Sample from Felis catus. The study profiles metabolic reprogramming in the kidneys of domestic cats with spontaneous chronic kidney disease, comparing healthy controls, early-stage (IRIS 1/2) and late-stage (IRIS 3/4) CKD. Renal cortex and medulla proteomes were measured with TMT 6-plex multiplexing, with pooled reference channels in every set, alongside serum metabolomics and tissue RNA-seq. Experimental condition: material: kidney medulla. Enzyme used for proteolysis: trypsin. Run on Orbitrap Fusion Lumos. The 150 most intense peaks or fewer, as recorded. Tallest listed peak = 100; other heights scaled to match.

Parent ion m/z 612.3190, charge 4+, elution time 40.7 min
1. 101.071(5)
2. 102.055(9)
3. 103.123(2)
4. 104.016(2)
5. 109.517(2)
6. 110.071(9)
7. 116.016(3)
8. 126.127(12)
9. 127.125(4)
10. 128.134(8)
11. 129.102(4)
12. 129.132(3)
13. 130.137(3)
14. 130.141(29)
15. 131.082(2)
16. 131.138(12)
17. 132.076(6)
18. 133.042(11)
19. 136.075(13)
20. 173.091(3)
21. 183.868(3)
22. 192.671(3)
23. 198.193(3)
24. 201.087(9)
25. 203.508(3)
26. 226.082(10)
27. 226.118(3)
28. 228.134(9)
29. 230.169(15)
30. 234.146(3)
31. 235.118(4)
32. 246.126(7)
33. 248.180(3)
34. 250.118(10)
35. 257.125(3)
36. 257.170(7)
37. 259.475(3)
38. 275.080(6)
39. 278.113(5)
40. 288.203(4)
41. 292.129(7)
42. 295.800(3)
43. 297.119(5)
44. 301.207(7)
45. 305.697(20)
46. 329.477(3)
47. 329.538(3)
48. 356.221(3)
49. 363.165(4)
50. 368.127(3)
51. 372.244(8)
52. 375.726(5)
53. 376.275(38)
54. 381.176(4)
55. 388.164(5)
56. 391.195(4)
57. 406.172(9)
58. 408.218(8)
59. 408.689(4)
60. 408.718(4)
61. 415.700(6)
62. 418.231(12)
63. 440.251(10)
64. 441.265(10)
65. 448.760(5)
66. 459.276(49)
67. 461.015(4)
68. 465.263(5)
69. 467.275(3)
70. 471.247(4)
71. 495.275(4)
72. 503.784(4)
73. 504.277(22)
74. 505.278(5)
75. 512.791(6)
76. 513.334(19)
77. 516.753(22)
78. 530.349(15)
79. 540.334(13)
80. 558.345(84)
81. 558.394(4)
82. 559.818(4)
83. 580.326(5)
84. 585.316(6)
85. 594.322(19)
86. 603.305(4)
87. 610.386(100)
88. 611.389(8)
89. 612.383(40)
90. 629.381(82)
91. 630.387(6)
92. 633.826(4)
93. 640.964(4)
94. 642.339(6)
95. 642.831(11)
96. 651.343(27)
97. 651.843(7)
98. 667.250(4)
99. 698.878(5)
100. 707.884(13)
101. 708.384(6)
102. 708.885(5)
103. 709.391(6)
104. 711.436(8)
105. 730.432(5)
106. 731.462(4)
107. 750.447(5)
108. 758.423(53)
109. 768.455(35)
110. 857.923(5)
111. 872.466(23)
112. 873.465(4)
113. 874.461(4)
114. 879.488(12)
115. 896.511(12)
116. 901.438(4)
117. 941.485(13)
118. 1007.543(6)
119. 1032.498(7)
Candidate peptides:
1) (+229.16)-AASVAENC(+57.02)INYQQGTPHK(+229.16) | 0.99
PTMs: a TMT 6/10/11-plex tag on the N-terminus, carbamidomethylation on C8 and a TMT 6/10/11-plex tag on K18 | Calculated mass: 2445.2476 Da | Precursor mass error: -0.3 ppm | Cleavages seen: 17 of 17 | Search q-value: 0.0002 | Observed mass: 2445.247 Da | Order not shown by the fragments: none
Interpreted peaks:
Imm-Q: 101.07
Imm-E: 102.06
Imm-H: 110.07
tag reporter: 126.13
tag reporter: 127.13
tag reporter: 128.13
tag reporter: 129.13
tag reporter: 130.14
tag reporter: 130.14
tag reporter: 131.14
Imm-C(cam): 133.04
Imm-Y: 136.08
AE-CO internal: 173.09
AE internal: 201.09
IN internal: 228.13
tag ion: 230.17
PH internal: 235.12
NY-CO internal: 250.12
QQ internal: 257.13
y2++: 257.17
NC(+57.02) internal: 275.08
NY internal: 278.11
YQ internal: 292.13
b1+: 301.21
y3++: 305.70
y4++: 356.22
b2+: 372.24
y5-H2O++: 375.73
y1+: 376.28
NC(+57.02)I internal: 388.16
INY internal: 391.20
NYQ internal: 406.17
y6-NH3++: 440.25
b3-H2O+: 441.27
y6++: 448.76
b3+: 459.28
y7-H2O++: 503.78
y7-NH3++: 504.28
y7++: 512.79
y2+: 513.33
a4+: 530.35
b4-H2O+: 540.33
b4+: 558.35
y8-H2O++: 585.32
y8++: 594.32
y3+: 610.39
y3+ 13C: 611.39
b5+: 629.38
b5+ 13C: 630.39
y9-H2O++: 642.34
y9-NH3++: 642.83
y9++: 651.34
y9++ 13C: 651.84
y10-H2O++: 698.88
y10++: 707.88
y10++ 13C: 708.38
y10++ 13C2: 708.89
y10++ 13C3: 709.39
y4+: 711.44
a6+: 730.43
y5-H2O+: 750.45
b6+: 758.42
y5+: 768.46
b7+: 872.47
b7+ 13C: 873.47
b7+ 13C2: 874.46
y6-NH3+: 879.49
y6+: 896.51
y7-NH3+: 1007.54
b8+: 1032.50